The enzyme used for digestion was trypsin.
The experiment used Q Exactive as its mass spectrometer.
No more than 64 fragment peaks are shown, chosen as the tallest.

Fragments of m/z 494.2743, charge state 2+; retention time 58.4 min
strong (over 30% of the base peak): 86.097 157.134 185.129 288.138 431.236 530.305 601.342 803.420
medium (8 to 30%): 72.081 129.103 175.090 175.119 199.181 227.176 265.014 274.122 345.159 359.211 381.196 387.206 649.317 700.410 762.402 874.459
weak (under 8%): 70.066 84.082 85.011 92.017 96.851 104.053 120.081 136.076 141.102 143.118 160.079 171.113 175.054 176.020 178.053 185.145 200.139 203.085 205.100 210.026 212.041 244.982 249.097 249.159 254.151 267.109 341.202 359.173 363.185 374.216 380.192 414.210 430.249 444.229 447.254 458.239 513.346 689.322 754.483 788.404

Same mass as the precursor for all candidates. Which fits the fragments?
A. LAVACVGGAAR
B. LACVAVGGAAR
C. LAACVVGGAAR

(B)

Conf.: confident
Peak labels:
175.119  y1
374.216  y4
431.236  y5
530.305  y6
601.342  y7
700.410  y8
803.420  y9
874.459  y10
185.129  b2
288.138  b3
387.206  b4
458.239  b5
414.210  y5-NH3
157.134  a2
359.211  a4
430.249  a5
143.118  int. VA-CO
171.113  int. VA
175.054  int. AC
175.090  int. CV-CO
203.085  int. CV
274.122  int. ACV
345.159  int. ACVA
72.081  Imm-V
86.097  Imm-L/I